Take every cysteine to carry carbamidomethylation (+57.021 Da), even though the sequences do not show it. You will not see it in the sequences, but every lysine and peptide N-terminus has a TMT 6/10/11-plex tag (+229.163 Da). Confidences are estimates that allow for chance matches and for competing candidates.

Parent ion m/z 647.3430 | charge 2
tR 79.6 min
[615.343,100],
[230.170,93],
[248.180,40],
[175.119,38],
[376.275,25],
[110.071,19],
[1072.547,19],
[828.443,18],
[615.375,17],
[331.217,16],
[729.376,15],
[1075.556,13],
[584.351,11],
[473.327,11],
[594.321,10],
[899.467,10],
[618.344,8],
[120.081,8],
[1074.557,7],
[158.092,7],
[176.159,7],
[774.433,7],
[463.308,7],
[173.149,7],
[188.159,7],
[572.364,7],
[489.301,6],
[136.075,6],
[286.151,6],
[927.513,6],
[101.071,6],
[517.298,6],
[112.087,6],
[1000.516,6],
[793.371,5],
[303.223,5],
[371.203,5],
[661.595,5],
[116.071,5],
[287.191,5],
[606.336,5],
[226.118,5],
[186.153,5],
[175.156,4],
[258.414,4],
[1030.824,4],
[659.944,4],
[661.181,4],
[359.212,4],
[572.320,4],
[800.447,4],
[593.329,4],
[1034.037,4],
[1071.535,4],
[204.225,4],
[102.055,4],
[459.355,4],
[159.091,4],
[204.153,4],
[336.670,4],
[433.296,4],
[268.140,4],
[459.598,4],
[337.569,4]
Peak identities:
| m/z | ion |
|---|---|
| 175.119 | y1 +R |
| 331.217 | b1 +T |
| 517.298 | b2 +W |
| 793.371 | b4 +EM[Oxidation] |
| 158.092 | y1-NH3 |
| 286.151 | y2-NH3 |
| 584.351 | y5-CH4SO |
| 729.376 | b4-CH4SO |
| 828.443 | b5-CH4SO |
| 927.513 | b6-CH4SO |
| 303.223 | a1 |
| 489.301 | a2 |
| 618.344 | a3 |
| 615.343 | precursor-CH4SO++ |
| 101.071 | Imm-Q |
| 102.055 | Imm-E |
| 112.087 | Imm-R-NH3 |
| 159.091 | Imm-W |
| 230.170 | cleaved tag |
Possible peptides: {"TWEM[Oxidation]VVQR": "90%"}
Calculated mass: 1292.6750 Da
Explained intensity: 51%
Cleavages seen: 4 of 7
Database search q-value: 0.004
Stretches of unproven order: E3-M4, V5-Q7

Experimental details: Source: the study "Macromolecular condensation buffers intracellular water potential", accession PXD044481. The sample originates from Mus musculus. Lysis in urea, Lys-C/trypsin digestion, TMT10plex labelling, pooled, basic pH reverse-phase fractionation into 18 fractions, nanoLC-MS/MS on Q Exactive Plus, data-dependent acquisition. Digestion was done with trypsin. Acquired with HCD fragmentation.